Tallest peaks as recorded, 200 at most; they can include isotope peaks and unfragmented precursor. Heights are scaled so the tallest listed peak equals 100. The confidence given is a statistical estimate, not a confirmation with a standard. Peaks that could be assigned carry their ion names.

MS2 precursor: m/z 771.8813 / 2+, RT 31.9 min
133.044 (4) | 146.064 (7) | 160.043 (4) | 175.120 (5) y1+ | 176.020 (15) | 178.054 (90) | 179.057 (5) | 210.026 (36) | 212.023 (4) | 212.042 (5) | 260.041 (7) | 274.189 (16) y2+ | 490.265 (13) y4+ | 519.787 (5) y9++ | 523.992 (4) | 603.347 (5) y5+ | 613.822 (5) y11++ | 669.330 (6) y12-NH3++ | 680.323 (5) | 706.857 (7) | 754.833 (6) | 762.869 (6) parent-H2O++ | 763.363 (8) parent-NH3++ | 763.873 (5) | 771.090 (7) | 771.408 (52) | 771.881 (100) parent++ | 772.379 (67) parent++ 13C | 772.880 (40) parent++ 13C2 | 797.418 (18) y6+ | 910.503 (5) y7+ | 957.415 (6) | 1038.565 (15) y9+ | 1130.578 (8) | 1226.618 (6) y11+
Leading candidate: MGQGMGAIH(+57.02)LSEVR
ID confidence: high, 90%
Mods: carbamidomethylation on H9 | Calculated mass: 1541.7443 Da | Error: +2.4 ppm | Protein: Lysyl oxidase homolog 3 (LOXL3, P58215) | Residues: 362-375 | Measured neutral mass: 1541.748 Da | Stretches of unproven order: M1-Q3, G4-M5, G6-A7, S11-E12

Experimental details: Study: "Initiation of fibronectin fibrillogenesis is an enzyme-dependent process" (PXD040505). The sample derives from Homo sapiens. For digestion, trypsin was used. Ion dissociation was performed by HCD.